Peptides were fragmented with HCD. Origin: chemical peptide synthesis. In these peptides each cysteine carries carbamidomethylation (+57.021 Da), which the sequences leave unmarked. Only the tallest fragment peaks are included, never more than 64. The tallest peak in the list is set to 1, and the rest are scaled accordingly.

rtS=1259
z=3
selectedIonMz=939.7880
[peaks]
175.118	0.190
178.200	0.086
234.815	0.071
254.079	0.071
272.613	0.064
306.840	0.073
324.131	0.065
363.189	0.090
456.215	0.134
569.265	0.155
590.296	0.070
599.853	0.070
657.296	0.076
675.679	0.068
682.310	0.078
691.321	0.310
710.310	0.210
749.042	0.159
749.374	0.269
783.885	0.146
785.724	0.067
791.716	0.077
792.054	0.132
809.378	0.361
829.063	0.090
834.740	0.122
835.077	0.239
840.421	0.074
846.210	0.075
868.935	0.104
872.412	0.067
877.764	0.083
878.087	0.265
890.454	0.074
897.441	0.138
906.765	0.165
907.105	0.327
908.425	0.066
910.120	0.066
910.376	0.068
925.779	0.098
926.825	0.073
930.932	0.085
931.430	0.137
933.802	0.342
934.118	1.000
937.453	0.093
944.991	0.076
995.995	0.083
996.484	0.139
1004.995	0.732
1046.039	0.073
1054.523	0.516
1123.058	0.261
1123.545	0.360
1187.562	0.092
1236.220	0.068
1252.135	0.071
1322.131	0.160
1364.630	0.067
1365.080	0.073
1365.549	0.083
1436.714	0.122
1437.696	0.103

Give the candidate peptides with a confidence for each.
1) VSEEQHVQSGGLGKPFPEGERPCHR | 99%

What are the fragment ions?
parent-NH3 3+ 934.118, y18 2+ 1004.995, y19 2+ 1054.523, b7 809.378, parent-H2O 3+ 933.802, y24 3+ M+1 907.105, y11 2+ 691.321, y20 2+ 1123.058, y22 3+ M+1 835.077, b6 710.310, y1 175.118, y24 3+ 906.765, b24 2+ 1322.131, y4 569.265, y13 2+ 783.885, y18-NH3 2+ 996.484, y16 2+ 897.441, y7 2+ 456.215, y22 3+ 834.740, b14 1436.714, y15 2+ 868.935, b8 937.453, y5 2+ 363.189, y18-H2O 2+ 995.995, y11-H2O 2+ 682.310, y14 2+ 840.421, y11-NH3 1364.630